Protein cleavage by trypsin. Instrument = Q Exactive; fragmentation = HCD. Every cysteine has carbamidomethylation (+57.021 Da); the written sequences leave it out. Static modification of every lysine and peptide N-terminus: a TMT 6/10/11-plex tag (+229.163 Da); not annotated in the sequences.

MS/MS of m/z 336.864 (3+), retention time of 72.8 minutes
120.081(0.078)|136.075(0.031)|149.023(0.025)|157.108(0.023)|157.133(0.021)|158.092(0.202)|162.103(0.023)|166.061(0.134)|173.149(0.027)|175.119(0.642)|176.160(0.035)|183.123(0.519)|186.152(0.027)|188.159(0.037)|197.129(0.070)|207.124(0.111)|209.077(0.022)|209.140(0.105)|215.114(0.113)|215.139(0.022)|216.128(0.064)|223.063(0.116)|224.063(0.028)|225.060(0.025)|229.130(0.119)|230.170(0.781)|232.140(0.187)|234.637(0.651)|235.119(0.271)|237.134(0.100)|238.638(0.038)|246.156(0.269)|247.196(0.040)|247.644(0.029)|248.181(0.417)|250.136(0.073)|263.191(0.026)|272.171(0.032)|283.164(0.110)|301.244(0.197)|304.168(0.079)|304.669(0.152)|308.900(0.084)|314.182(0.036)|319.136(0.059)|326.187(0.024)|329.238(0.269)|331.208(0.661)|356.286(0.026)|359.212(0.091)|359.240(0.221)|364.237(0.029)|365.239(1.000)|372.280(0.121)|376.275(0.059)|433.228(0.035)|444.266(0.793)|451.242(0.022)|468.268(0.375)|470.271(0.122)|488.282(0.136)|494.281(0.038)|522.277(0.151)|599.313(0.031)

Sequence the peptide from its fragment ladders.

Precursor (3+) at m/z 336.864: neutral mass 1007.570 Da.

y series (read from the C-terminus; start 19.018, water plus a proton):
y1 175.119: +156.101 = R
y2 232.140: +57.021 = G
y3 331.208: +99.068 = V
y4 468.268: +137.060 = H
MH+ - last y ion: 540.31 = a gap (residues unknown)

Beginning at a proton (1.007), read the b ions from the N-terminus:
b1 329.238: +328.231 = V with the terminal +229.16
b2 444.266: +115.028 = D

Across the two ladders, b 444.266 to the complement of y 468.268: 97.05 = P

With a calculated mass of 1007.572 Da, VDPHVGR is the matched peptide.

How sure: very strong, 99%
Matched peaks:
  444.266 b2+
  230.170 intact tag
  331.208 y3+
  234.637 y4++
  175.119 y1+
  468.268 y4+
  235.119 internal PH
  329.238 b1+
  158.092 y1-NH3+
  301.244 a1+
  232.140 y2+
  215.114 y2-NH3+
  207.124 internal PH-CO
  283.164 y5++
  209.140 internal HV-CO
  237.134 internal HV
  314.182 y3-NH3+
  157.108 y1-H2O+
  451.242 y4-NH3+